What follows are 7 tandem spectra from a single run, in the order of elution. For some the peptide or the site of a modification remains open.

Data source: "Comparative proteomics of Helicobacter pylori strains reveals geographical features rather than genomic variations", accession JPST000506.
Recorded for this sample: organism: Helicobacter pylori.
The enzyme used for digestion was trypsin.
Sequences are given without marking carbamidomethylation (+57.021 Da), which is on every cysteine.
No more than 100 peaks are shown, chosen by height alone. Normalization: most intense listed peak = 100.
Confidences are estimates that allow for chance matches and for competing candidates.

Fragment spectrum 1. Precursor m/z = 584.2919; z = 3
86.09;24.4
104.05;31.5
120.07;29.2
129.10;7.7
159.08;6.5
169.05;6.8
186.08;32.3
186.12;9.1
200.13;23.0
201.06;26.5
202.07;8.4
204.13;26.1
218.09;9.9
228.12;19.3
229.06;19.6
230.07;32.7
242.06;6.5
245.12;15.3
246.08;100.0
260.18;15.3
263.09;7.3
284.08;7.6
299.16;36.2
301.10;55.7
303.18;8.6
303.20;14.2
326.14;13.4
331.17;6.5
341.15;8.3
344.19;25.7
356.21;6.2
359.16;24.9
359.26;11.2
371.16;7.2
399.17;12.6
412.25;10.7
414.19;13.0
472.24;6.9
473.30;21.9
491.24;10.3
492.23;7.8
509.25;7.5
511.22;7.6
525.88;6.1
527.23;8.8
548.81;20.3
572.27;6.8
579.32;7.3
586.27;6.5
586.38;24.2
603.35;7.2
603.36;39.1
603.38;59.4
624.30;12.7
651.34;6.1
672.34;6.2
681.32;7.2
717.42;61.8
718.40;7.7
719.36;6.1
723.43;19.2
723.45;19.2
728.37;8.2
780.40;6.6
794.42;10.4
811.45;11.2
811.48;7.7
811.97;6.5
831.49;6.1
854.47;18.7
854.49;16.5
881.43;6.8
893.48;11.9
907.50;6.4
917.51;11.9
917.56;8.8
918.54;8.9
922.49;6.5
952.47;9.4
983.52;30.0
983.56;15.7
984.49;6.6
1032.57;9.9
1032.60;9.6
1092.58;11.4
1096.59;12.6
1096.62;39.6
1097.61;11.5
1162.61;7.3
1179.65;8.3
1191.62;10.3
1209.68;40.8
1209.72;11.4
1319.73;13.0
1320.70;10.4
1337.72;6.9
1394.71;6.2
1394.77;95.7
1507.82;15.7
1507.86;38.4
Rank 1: NDAIGTFDSLNPFVLK (90%)
Error: -22.8 ppm; Bond coverage: 6 of 15; Residues the ladder does not order: N1-I4, G5-T6, S9-L10, P12-K16
Ion assignments: 86.09 is imm. L/I | 572.27 is b6 | 603.38 is y5 | 717.42 is y6 | 917.56 is y8 | 1032.57 is y9 | 1162.61 is y10-NH3 | 1179.65 is y10 | 1319.73 is y12-H2O | 1320.70 is y12-NH3 | 1337.72 is y12

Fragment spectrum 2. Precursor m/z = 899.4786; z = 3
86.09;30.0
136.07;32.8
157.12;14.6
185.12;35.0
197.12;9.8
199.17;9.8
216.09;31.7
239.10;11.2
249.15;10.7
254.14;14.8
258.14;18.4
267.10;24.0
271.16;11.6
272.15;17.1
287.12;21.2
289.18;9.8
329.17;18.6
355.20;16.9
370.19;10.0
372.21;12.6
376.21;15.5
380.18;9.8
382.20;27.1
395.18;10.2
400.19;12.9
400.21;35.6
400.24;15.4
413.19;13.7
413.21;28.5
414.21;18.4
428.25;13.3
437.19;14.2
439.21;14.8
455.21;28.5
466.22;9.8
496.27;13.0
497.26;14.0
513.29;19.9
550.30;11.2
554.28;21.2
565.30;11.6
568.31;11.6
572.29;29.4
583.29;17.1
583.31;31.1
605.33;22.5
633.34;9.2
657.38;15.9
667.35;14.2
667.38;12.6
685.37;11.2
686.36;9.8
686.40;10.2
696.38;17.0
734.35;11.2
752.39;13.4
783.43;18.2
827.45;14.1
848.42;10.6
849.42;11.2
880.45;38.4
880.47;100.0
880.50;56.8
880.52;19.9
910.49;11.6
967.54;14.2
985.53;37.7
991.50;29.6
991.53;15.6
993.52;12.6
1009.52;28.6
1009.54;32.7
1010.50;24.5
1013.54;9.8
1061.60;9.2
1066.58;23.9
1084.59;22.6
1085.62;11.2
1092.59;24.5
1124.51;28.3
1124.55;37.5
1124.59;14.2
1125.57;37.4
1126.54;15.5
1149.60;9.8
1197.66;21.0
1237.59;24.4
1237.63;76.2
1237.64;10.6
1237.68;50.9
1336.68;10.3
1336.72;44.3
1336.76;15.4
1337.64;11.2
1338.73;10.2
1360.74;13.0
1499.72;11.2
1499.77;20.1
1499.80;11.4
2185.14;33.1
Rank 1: IASQIGSGLTGVLYVLDEPSIGLHEK (99%)
Error: -10.8 ppm; Bond coverage: 13 of 25; Residues the ladder does not order: I1-I5, G6-L9, T10-G11, S20-I21, G22-L23, H24-K26
Ion assignments: 355.20 is internal PSIG | 382.20 is b4-H2O | 413.21 is y3 | 455.21 is internal LDEP | 496.27 is b5-NH3 | 513.29 is b5 | 554.28 is y10-NH3^2 | 565.30 is y5-H2O | 583.31 is y5 | 783.43 is y7 | 827.45 is b9 | 880.50 is y8 | 910.49 is b10-H2O | 985.53 is b11 | 991.53 is y9-H2O | 1009.52 is y9 | 1066.58 is b12-H2O | 1084.59 is b12 | 1092.59 is y21^2 | 1124.55 is y10 | 1197.66 is b13 | 1237.64 is y11 | 1336.72 is y12 | 1360.74 is b14 | 1499.77 is y13

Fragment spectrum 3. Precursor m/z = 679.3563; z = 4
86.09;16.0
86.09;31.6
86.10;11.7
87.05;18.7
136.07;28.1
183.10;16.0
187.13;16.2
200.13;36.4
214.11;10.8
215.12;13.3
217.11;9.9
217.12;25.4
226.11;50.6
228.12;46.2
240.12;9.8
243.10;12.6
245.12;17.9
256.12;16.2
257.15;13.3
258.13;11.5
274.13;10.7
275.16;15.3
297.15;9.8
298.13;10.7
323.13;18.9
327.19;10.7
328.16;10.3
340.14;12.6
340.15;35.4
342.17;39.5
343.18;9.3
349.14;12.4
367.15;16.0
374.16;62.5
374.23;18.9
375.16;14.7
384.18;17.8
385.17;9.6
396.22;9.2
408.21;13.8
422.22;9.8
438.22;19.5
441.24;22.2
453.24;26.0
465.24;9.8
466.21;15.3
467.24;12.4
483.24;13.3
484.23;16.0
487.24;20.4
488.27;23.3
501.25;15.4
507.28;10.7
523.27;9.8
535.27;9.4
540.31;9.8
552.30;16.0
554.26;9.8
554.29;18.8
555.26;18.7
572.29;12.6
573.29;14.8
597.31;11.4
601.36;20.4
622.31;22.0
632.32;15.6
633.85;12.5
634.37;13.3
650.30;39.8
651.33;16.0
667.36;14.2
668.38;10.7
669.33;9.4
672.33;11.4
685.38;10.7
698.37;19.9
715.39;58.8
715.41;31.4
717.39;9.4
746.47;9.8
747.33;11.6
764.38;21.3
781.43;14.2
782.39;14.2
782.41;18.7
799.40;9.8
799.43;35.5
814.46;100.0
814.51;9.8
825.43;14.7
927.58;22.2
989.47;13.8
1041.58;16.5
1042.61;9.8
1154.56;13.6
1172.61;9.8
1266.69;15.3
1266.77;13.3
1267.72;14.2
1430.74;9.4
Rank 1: QVSSVALNPFELYPQNLVNLNVQK (90%)
Error: -17.6 ppm; Bond coverage: 12 of 23; Residues the ladder does not order: Q1-L7, P9-E11, P14-Q15, V22-K24
Ion assignments: 86.09 is imm. L/I | 374.23 is y3 | 385.17 is b4-NH3 | 441.24 is internal NLVN | 488.27 is y4 | 554.29 is b6-H2O | 601.36 is y5 | 633.85 is y11^2 | 685.38 is b7 | 698.37 is y6-NH3 | 715.39 is y12^2 | 715.41 is y6 | 781.43 is b8-H2O | 782.41 is b8-NH3 | 799.43 is b8 | 814.46 is y7 | 927.58 is y8 | 1041.58 is y9 | 1154.56 is b11-H2O | 1172.61 is b11 | 1266.69 is y11 | 1430.74 is b13-H2O

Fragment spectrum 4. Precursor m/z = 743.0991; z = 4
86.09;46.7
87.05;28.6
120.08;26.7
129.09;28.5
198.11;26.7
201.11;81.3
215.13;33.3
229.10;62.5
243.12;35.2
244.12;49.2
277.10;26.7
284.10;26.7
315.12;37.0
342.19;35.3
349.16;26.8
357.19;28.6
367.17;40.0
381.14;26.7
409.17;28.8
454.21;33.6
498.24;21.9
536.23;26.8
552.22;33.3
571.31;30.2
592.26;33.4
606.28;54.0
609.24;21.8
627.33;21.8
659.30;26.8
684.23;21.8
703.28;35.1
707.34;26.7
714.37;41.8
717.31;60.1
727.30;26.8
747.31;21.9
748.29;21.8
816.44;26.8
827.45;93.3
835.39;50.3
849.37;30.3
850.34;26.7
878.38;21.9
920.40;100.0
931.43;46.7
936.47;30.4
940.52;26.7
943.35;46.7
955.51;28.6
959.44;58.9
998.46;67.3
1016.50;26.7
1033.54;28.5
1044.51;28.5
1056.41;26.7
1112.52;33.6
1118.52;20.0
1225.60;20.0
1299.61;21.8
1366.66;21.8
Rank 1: DKESASEIALNWAEAEINYQNFNNAK (90%)
Error: -5.6 ppm; Bond coverage: 8 of 25; Residues the ladder does not order: D1-E7, I8-A9, N11-E16, N21-K26
Ion assignments: 707.34 is y6 | 747.31 is b7 | 835.39 is y7 | 931.43 is b9 | 998.46 is y8 | 1044.51 is b10 | 1112.52 is y9 | 1225.60 is y10

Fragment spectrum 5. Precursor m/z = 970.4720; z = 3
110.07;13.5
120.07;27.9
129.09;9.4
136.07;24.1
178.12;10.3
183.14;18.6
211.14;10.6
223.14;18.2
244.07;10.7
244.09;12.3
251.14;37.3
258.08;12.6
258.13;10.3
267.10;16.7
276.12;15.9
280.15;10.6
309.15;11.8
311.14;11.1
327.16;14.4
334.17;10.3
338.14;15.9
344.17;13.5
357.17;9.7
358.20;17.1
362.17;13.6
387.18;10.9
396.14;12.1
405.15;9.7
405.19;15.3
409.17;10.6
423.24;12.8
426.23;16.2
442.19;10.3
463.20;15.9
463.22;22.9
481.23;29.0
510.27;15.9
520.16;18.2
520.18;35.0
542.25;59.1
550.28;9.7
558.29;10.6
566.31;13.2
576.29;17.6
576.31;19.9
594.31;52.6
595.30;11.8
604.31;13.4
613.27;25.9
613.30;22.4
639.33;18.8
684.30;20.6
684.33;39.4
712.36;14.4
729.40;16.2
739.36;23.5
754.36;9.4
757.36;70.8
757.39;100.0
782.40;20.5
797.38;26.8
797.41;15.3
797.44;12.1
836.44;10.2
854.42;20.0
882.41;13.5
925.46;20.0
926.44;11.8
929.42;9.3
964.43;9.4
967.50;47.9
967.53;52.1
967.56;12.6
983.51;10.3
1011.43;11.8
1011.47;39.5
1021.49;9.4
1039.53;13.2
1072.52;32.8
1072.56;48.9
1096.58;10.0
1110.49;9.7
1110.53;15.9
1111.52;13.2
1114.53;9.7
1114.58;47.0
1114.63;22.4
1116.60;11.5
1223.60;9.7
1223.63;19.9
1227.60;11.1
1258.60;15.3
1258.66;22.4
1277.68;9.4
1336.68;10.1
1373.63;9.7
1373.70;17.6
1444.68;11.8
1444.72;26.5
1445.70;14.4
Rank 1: HLETLYPIFYTSADSVFQIAAHEEK (99%)
Error: -11.7 ppm; Bond coverage: 12 of 24; Residues the ladder does not order: H1-Y6, P7-I8, T11-S12, A13-D14, S15-V16, H22-K25
Ion assignments: 110.07 is imm. H | 387.18 is y3-H2O | 542.25 is y4 | 576.31 is b5-H2O | 595.30 is y5-H2O | 613.30 is y5 | 639.33 is b10^2 | 684.33 is y6 | 729.40 is a6 | 739.36 is b6-H2O | 757.36 is y14-H2O^2 | 757.39 is b6 | 797.41 is y7 | 836.44 is b7-H2O | 925.46 is y8 | 967.53 is b8 | 1072.56 is y9 | 1096.58 is b9-H2O | 1114.58 is b9 | 1258.66 is y11 | 1277.68 is b10 | 1373.63 is b24-NH3^2 | 1444.72 is y13

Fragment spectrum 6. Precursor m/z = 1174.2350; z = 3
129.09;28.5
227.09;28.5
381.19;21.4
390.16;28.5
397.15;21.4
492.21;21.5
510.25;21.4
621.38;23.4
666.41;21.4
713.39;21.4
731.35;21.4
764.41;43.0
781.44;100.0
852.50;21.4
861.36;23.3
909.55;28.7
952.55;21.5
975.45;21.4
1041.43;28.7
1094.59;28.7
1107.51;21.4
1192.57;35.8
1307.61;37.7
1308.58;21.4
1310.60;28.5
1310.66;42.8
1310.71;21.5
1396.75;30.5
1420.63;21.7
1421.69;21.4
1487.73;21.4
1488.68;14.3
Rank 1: RPSVLLDAGANTDCKPEYLIDFALMGYEYAK (60%)
Ion assignments: 510.25 is y4 | 852.50 is b8 | 1094.59 is b11 | 1192.57 is y10 | 1307.61 is y11 | 1310.66 is b13

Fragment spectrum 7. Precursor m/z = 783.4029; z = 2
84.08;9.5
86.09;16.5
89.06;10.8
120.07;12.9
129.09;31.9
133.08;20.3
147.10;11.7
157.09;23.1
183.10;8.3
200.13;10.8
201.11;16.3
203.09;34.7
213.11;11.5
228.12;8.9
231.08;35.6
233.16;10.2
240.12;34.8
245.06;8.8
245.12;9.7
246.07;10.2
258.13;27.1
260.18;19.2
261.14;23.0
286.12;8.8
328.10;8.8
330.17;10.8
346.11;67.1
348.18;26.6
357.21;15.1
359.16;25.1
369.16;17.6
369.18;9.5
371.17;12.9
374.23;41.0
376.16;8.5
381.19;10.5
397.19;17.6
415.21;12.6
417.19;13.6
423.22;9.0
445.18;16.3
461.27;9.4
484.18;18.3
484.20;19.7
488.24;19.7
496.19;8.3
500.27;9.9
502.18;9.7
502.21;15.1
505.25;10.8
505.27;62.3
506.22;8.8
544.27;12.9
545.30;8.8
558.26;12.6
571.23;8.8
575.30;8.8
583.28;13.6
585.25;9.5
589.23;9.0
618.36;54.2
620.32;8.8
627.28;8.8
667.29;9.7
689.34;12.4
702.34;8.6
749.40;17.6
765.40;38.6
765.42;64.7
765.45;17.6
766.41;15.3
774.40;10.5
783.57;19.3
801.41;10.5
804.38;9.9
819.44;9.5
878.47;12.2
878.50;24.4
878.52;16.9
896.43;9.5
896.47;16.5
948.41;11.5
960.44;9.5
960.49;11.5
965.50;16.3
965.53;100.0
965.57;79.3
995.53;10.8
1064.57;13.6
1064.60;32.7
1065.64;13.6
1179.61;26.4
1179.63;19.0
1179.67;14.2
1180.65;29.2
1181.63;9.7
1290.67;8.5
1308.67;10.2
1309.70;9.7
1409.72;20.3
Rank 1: GVTEDVSLFIMNLK (99%)
Error: -16.5 ppm; Bond coverage: 9 of 13; Residues the ladder does not order: G1-V2, M11-K14
Ion assignments: 357.21 is y3-NH3 | 369.18 is b4-H2O | 484.20 is b5-H2O | 502.21 is b5 | 505.27 is y4 | 583.28 is b6-H2O | 618.36 is y5 | 765.42 is y6 | 774.40 is parent-H2O^2 | 878.52 is y7 | 965.53 is y8 | 1064.60 is y9 | 1179.63 is y10 | 1290.67 is y11-H2O | 1308.67 is y11 | 1409.72 is y12